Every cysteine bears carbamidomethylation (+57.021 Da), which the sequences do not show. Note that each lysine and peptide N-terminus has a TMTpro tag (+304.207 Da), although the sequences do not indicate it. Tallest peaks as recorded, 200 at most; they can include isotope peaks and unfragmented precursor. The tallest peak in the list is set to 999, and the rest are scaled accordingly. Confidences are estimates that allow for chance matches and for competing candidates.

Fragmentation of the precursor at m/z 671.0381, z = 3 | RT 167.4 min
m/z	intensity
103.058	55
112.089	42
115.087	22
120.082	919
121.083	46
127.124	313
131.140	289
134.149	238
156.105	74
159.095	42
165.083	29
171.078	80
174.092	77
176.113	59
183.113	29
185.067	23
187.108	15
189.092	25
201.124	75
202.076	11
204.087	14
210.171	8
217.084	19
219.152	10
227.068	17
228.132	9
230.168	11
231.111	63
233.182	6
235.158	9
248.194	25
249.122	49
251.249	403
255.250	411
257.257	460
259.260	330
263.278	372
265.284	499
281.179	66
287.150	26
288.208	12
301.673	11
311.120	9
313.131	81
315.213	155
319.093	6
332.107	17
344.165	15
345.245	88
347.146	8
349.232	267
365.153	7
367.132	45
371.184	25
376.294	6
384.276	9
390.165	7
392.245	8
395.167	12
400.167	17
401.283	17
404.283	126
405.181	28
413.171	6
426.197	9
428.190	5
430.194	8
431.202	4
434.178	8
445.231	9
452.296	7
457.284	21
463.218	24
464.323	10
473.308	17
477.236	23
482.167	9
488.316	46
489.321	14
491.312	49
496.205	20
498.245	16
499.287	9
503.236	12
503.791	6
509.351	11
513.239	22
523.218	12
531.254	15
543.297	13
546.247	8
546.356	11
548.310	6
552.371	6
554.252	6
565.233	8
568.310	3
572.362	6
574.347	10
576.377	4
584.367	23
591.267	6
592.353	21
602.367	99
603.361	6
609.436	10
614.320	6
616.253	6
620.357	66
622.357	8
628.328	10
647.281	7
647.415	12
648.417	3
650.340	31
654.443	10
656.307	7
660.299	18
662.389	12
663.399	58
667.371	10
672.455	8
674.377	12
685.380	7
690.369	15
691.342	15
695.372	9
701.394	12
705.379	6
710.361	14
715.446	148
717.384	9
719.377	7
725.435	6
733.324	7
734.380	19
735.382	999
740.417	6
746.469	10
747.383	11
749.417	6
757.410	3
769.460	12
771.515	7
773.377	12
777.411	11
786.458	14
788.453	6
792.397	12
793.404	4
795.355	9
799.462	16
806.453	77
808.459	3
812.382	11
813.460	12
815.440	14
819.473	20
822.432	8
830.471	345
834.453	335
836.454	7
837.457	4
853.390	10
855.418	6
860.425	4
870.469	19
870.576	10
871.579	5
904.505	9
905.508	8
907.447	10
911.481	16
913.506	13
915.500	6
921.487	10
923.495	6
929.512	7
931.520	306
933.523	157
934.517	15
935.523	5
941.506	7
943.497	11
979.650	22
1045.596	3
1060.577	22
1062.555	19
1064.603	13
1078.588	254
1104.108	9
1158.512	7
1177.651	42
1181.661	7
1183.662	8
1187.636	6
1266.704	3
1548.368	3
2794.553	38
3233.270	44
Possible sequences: {"VSEDVVFTDINSILR": "99%"}
Modifications: only the fixed ones
Calculated mass: 2010.0958 Da
Mass error: -1.7 ppm
Matched intensity: 50%
Cleavages seen: 13 of 14
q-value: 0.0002
Taxon: Cricetulus griseus
Neutral mass: 2010.092 Da
Stretches of unproven order: L14-R15
Annotation: 120.082 = immonium F, 127.124 = reporter, 131.140 = reporter, 134.149 = reporter, 183.113 = SI-H2O internal, 201.124 = SI internal, 217.084 = SE internal, 228.132 = IN internal, 231.111 = FT-H2O internal, 249.122 = FT internal, 288.208 = y2, 332.107 = SED internal, 376.294 = a1, 401.283 = y3, 404.283 = b1, 430.194 = DINS internal, 463.218 = VFTD internal, 473.308 = b2-H2O, 477.236 = FTDI internal, 488.316 = y4, 489.321 = y4 isotope, 491.312 = b2, 592.353 = a3, 602.367 = y5, 620.357 = b3, 715.446 = y6, 717.384 = b4-H2O, 735.382 = b4, 806.453 = a5, 830.471 = y7, 834.453 = b5, 913.506 = y8-H2O, 915.500 = b6-H2O, 931.520 = y8, 933.523 = b6, 1060.577 = y9-H2O, 1078.588 = y9, 1177.651 = y10

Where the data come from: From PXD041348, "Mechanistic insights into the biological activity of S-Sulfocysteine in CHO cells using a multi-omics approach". The biological source of the sample is Cricetulus griseus. Sample details: run type: fraction series; strain: CHO-K1 GS; material: cells; extract: tryptic peptides, high pH reversed-phase fraction; fraction: fraction 2. For digestion, trypsin was used. Data acquired on timsTOF Pro.